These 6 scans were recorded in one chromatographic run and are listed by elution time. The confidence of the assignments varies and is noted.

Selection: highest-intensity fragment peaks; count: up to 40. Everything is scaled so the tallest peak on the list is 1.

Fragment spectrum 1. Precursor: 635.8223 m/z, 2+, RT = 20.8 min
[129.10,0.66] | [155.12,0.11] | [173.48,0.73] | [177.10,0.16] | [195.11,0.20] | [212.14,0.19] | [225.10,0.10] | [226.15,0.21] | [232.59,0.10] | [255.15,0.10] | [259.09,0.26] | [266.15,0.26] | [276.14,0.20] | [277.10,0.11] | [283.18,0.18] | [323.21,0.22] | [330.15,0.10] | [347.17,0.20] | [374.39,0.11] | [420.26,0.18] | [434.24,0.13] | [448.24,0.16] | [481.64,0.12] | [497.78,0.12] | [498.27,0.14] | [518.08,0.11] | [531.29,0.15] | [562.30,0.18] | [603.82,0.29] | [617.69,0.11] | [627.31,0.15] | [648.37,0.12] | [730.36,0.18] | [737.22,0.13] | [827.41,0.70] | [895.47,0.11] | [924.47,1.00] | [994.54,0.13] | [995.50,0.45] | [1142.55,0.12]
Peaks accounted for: 277.10 = y2 +EE, 730.36 = y6, 827.41 = y7 +P, 924.47 = y8 +P, 995.50 = y9 +A, 276.14 = b2 +KM(ox), 347.17 = b3 +A, 895.47 = b8, 448.24 = b8(2+), 994.54 = b9 +V, 497.78 = b9(2+), 562.30 = b10(2+) +E, 259.09 = y2-H2O, 212.14 = b2-CH4SO, 283.18 = b3-CH4SO, 330.15 = b3-NH3, 603.82 = prec-CH4SO(2+), 627.31 = prec-NH3(2+), 195.11 = int. PP, 226.15 = int. PK, 266.15 = int. APP, 323.21 = int. PPK, 420.26 = int. PPPK, 648.37 = int. PPPKEV, 498.27 = b9(2+) iso1
Best match: KM(ox)APPPKEVEE, 0.99
Theoretical neutral mass: 1269.6275 Da
Cleavages seen: 7 of 10
Taxon: Homo sapiens
Residues whose order the peaks leave open: K1-M2, P6-E8

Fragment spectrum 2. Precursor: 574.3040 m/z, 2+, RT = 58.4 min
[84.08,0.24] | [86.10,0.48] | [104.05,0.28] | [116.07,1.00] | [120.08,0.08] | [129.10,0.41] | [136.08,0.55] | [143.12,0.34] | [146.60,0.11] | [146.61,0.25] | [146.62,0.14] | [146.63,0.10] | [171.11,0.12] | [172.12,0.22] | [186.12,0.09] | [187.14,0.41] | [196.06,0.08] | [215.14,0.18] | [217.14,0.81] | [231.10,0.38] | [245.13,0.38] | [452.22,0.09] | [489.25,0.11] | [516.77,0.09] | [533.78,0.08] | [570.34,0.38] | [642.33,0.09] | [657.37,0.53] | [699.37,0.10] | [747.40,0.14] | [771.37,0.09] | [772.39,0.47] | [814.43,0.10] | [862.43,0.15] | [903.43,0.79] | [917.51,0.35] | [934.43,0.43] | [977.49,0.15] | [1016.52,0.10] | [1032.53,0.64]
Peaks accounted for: 116.07 = y1 +P, 231.10 = y2 +D, 814.43 = y8, 977.49 = y9 +Y, 489.25 = y9(2+), 171.11 = b2 +GL, 747.40 = b7, 917.51 = b9 +GL, 1032.53 = b10 +D, 516.77 = b10(2+), 143.12 = a2, 84.08 = K-NH3 immonium, 86.10 = L/I immonium, 136.08 = Y immonium
Best match: GLYGKVEGLDP, 0.99
Theoretical neutral mass: 1146.5921 Da
Cleavages seen: 5 of 10
Taxon: Homo sapiens
Residues whose order the peaks leave open: G1-L2, G4-E7, G8-L9
Likely also present: MLMDSPLNRA (2+, m/z 574.28): 245.13 = b2, 570.34 = y5, 657.37 = y6, 772.39 = y7, 903.43 = y8, 1016.52 = y9

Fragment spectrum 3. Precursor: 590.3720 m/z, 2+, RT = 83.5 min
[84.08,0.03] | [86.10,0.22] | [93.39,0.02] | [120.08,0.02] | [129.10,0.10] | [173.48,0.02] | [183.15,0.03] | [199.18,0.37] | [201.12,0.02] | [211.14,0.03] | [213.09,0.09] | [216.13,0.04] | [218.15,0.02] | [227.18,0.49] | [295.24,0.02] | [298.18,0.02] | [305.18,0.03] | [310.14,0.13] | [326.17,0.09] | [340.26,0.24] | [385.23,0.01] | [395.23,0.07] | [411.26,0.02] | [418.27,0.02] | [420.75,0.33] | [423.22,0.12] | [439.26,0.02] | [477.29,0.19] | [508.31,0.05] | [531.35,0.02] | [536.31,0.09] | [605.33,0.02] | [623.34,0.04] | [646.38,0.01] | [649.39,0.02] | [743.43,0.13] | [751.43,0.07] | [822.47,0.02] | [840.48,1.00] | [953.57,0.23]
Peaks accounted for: 218.15 = y2 +KA, 305.18 = y3 +S, 418.27 = y4 +I, 531.35 = y5 +I, 646.38 = y6 +D, 743.43 = y7 +P, 840.48 = y8 +P, 420.75 = y8(2+), 953.57 = y9 +L, 477.29 = y9(2+), 227.18 = b2 +LL, 340.26 = b3 +L, 649.39 = b6 +PPD, 201.12 = y2-NH3, 822.47 = y8-H2O, 199.18 = a2, 183.15 = int. LP-CO, 211.14 = int. LP, 213.09 = int. PD, 216.13 = int. SK, 310.14 = int. PPD, 326.17 = int. PDI, 423.22 = int. LPPD, 439.26 = int. PDII, 536.31 = int. PPDII, 623.34 = int. PPDIIS, 84.08 = K-NH3 immonium, 86.10 = L/I immonium
Best match: LLLPPDIISKA, 0.99
Theoretical neutral mass: 1178.7275 Da
Cleavages seen: 8 of 10
Taxon: Homo sapiens
Residues whose order the peaks leave open: K10-A11

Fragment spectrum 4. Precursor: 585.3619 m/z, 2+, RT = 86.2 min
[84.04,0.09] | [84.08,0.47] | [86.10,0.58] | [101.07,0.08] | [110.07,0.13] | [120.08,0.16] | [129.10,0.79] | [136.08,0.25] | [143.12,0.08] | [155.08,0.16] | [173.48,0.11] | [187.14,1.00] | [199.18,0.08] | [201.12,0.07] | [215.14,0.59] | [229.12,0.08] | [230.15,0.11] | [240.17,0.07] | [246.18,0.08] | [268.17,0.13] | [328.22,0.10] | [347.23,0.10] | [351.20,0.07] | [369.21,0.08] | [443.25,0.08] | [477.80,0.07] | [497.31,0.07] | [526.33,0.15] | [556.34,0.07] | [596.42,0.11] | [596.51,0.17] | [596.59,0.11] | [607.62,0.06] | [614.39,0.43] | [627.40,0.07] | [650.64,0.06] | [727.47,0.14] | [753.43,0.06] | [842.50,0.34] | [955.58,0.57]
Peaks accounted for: 246.18 = y2 +KV, 347.23 = y3 +T, 614.39 = y6 +PGI, 727.47 = y7 +L, 842.50 = y8 +D, 955.58 = y9 +I, 215.14 = b2 +TL, 328.22 = b3 +I, 443.25 = b4 +D, 556.34 = b5 +L, 526.33 = y10-NH3(2+), 187.14 = a2, 155.08 = int. PG, 201.12 = int. ID-CO, 229.12 = int. ID, 230.15 = int. TK, 268.17 = int. LPG, 369.21 = int. PGIT, 497.31 = int. PGITK, 84.08 = K-NH3 immonium, 86.10 = L/I immonium
Best match: TLIDLPGITKV, 0.99
Theoretical neutral mass: 1168.7067 Da
Cleavages seen: 6 of 10
Residues whose order the peaks leave open: T1-L2, P6-I8, K10-V11

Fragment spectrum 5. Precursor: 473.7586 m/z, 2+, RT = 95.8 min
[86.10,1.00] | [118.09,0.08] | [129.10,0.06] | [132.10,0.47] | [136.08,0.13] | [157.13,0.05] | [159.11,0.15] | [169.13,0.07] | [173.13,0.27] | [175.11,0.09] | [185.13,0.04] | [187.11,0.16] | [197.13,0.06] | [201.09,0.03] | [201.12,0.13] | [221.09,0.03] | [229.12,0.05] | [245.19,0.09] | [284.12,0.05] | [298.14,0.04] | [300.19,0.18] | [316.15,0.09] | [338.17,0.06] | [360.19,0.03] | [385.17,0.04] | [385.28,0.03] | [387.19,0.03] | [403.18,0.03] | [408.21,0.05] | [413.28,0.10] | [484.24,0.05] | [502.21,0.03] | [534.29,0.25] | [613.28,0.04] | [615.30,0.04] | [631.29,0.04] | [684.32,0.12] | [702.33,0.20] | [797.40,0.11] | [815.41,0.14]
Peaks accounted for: 132.10 = y1 +L, 245.19 = y2 +L, 201.12 = b2 +SL, 316.15 = b3 +D, 403.18 = b4 +S, 631.29 = b6 +VE, 702.33 = b7 +A, 815.41 = b8 +L, 298.14 = b3-H2O, 385.17 = b4-H2O, 484.24 = b5-H2O, 613.28 = b6-H2O, 684.32 = b7-H2O, 797.40 = b8-H2O, 173.13 = a2, 157.13 = int. AL-CO, 159.11 = int. SV-CO, 185.13 = int. AL, 187.11 = int. SV, 201.09 = int. EA, 229.12 = int. LD, 387.19 = int. SVEA, 86.10 = L/I immonium
Best match: SLDSVEALL, 0.50 / SLDSVEALI, 0.50

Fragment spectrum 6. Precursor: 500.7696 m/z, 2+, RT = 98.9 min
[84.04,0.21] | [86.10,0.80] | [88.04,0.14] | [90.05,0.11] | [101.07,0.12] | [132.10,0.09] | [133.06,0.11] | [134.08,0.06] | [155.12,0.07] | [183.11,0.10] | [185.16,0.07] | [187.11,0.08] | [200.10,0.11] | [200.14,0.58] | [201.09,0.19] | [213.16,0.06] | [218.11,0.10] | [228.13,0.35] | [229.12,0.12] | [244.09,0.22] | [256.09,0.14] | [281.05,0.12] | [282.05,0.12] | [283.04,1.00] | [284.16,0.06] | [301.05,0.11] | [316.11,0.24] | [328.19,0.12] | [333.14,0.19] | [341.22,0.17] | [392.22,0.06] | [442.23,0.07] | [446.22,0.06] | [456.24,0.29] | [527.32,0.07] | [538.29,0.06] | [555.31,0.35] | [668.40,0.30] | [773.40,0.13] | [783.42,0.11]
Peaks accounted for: 90.05 = y1 +A, 218.11 = y2 +Q, 333.14 = y3 +D, 446.22 = y4 +I, 773.40 = y7 +LDV, 228.13 = b2 +NL, 341.22 = b3 +L, 456.24 = b4 +D, 555.31 = b5 +V, 668.40 = b6 +I, 783.42 = b7 +D, 200.10 = y2-H2O, 201.09 = y2-NH3, 316.11 = y3-NH3, 538.29 = b5-NH3, 200.14 = a2, 527.32 = a5, 185.16 = int. VI-CO, 213.16 = int. VI, 229.12 = int. LD, 244.09 = int. DQ, 328.19 = int. LDV, 84.04 = Q-NH3 immonium, 86.10 = L/I immonium, 88.04 = D immonium, 101.07 = Q immonium
Best match: NLLDVIDQA, 0.99
Theoretical neutral mass: 999.5237 Da
Cleavages seen: 7 of 8
Taxon: Homo sapiens
Residues whose order the peaks leave open: N1-L2

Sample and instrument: The sample originates from Homo sapiens. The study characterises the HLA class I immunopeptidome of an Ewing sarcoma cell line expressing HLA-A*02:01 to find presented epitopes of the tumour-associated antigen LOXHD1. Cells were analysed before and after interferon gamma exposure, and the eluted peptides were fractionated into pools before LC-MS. Recorded for this sample: run type: fraction series; strain: SK-N-MC expressing HLA-A*02:01; material: cells; health: Ewing sarcoma; treatment: interferon gamma; dose: 100 IU/mL; time: 24 h; extract: HLA class I peptides (bb7.2 immunoprecipitation); fraction: 9. The analysis was done without digesting the sample with a protease. Tandem mass spectra were obtained on Orbitrap Fusion by means of HCD fragmentation.